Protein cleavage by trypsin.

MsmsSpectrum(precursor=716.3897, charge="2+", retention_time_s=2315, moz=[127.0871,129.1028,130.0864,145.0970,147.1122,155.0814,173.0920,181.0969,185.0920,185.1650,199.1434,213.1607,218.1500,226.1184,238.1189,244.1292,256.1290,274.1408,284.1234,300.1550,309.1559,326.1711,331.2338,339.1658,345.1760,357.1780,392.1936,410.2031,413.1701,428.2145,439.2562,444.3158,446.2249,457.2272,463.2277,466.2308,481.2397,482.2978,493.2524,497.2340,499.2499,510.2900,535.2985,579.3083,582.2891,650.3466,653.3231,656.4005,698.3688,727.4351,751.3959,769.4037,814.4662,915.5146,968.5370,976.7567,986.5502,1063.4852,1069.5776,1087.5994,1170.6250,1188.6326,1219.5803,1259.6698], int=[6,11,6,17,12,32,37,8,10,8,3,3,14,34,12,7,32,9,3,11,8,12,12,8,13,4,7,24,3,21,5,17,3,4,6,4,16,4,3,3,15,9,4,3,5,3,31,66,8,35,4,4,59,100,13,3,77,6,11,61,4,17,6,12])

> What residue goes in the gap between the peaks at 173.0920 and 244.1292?
They sit 71.0372 apart, and that matches alanine (A) (residue mass 71.0371).

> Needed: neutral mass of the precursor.
The expression (m/z − 1.00728) × 2 evaluates to 1430.765 Da.

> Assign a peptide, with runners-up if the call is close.
1. ATATTATSAPDLLAK (99%)

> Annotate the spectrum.
147.1122 = y1, 218.1500 = y2, 331.2338 = y3, 444.3158 = y4, 656.4005 = y6, 727.4351 = y7, 814.4662 = y8, 915.5146 = y9, 986.5502 = y10, 1087.5994 = y11, 173.0920 = b2, 244.1292 = b3, 345.1760 = b4, 446.2249 = b5, 129.1028 = y1-H2O, 130.0864 = y1-NH3, 968.5370 = y10-H2O, 535.2985 = y11-H2O++, 1170.6250 = y12-H2O, 155.0814 = b2-H2O, 226.1184 = b3-H2O, 428.2145 = b5-H2O, 499.2499 = b6-H2O, 145.0970 = a2, 238.1189 = SAP-H2O internal, 256.1290 = SAP internal, 274.1408 = TAT internal, 284.1234 = APD internal, 326.1711 = PDL internal, 357.1780 = TSAP internal, 439.2562 = PDLL internal, 510.2900 = PDLLA internal